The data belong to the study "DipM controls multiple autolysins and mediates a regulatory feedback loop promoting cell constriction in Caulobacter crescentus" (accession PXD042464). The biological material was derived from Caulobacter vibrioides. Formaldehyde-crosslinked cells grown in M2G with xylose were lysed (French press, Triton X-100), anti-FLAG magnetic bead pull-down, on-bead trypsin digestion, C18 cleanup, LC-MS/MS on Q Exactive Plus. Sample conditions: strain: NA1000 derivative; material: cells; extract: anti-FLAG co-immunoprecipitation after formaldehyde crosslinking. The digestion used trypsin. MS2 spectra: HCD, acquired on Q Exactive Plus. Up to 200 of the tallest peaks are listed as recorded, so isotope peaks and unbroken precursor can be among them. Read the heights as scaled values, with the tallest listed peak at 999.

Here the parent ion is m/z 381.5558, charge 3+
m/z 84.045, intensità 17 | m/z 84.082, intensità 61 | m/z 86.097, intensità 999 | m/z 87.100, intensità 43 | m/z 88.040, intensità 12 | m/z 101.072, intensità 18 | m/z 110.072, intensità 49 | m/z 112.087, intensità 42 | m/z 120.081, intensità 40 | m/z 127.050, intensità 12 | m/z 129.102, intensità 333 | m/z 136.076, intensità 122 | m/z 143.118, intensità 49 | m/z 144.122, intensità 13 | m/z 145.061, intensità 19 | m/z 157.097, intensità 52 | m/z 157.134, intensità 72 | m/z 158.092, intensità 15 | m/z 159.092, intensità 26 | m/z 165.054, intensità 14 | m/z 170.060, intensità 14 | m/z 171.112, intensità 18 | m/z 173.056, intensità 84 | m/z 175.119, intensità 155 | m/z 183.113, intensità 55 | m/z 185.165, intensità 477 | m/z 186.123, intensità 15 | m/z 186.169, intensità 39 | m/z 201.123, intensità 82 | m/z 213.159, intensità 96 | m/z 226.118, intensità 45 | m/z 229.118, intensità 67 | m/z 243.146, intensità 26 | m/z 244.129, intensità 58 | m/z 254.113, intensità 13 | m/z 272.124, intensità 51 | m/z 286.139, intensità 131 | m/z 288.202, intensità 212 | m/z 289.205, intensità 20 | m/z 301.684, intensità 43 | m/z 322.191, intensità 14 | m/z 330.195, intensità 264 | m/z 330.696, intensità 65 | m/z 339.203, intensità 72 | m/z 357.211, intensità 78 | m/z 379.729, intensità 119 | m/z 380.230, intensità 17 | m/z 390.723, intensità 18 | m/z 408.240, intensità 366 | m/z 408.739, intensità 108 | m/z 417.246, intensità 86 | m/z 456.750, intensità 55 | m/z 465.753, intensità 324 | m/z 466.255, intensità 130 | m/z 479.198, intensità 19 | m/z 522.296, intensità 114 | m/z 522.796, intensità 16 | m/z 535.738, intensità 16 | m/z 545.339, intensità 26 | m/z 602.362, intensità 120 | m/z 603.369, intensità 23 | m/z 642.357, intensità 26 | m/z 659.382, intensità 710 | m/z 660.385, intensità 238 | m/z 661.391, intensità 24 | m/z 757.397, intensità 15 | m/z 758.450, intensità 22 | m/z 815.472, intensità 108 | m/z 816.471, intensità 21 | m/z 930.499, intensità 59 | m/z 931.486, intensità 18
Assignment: VLDGVGGKELR, confident
Modifications: none
Elemental formula: C49H87N15O16
Bond coverage: 10 of 10
Measured neutral mass: 1141.646 Da
Residues the ladder does not order: none
Fragment annotation: immonium E-H2O = 84.045, immonium K-NH3 = 84.082, immonium L/I = 86.097, immonium L/I isotope = 87.100, immonium D = 88.040, immonium R-NH3 = 112.087, internal-GV-CO = 129.102, internal-DG-CO = 145.061, internal-GV = 157.097, y1-NH3+ = 158.092, internal-DG = 173.056, y1+ = 175.119, a2+ = 185.165, internal-GK = 186.123, a2+ isotope = 186.169, internal-LD-CO = 201.123, b2+ = 213.159, internal-LD = 229.118, internal-GGK = 243.146, internal-DGV = 272.124, internal-LDG = 286.139, y2+ = 288.202, y2+ isotope = 289.205, y5++ = 301.684, y6++ = 330.195, y6++ isotope = 330.696, y7++ = 379.729, y7++ isotope = 380.230, y8++ = 408.240, y8++ isotope = 408.739, y3+ = 417.246, y9-H2O++ = 456.750, y9++ = 465.753, y9++ isotope = 466.255, y10++ = 522.296, y10++ isotope = 522.796, y4+ = 545.339, y5+ = 602.362, y5+ isotope = 603.369, y6-NH3+ = 642.357, y6+ = 659.382, y6+ isotope = 660.385, y6+ 2nd isotope = 661.391, y7+ = 758.450, y8+ = 815.472, y8+ isotope = 816.471, y9+ = 930.499